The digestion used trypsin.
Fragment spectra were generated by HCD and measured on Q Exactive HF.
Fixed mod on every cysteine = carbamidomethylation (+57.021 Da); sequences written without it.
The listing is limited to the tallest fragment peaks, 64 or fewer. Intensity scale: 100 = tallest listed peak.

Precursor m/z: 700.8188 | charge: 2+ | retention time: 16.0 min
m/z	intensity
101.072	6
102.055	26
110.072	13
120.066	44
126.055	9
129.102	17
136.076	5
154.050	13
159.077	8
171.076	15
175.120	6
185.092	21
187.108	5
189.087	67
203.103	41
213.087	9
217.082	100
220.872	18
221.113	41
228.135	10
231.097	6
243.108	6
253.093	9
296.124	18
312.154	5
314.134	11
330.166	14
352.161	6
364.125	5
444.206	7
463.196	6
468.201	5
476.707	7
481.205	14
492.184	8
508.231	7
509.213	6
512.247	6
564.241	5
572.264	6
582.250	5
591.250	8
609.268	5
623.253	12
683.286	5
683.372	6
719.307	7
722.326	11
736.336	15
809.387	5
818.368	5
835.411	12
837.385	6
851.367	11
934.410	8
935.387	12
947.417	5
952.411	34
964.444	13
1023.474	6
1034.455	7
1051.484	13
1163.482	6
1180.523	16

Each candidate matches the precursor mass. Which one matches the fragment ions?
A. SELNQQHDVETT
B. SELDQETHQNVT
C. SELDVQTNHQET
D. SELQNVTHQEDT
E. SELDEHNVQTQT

Answer: A, SELNQQHDVETT. Match counts for b and y ions: 11 for A, 3 for B, 3 for C, 5 for D and 3 for E.

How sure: confident
Assigned peaks: immonium Q 101.072, y(1)-H2O 102.055, immonium H 110.072, y(1) 120.066, a(2) 189.087, y(2)-H2O 203.103, int ET-H2O 213.087, b(2) 217.082, y(2) 221.113, int LN 228.135, int ET 231.097, int NQ 243.108, int HD 253.093, b(3)-H2O 312.154, b(3) 330.166, int HDV 352.161, b(4) 444.206, b(8)-NH3²⁺ 468.201, b(8)²⁺ 476.707, int HDVE 481.205, int QQHD 509.213, b(5) 572.264, b(10)-NH3²⁺ 582.250, a(7) 809.387, b(7) 837.385, b(8)-H2O 934.410, b(8)-NH3 935.387, b(8) 952.411, b(9)-NH3 1034.455, b(9) 1051.484, b(10) 1180.523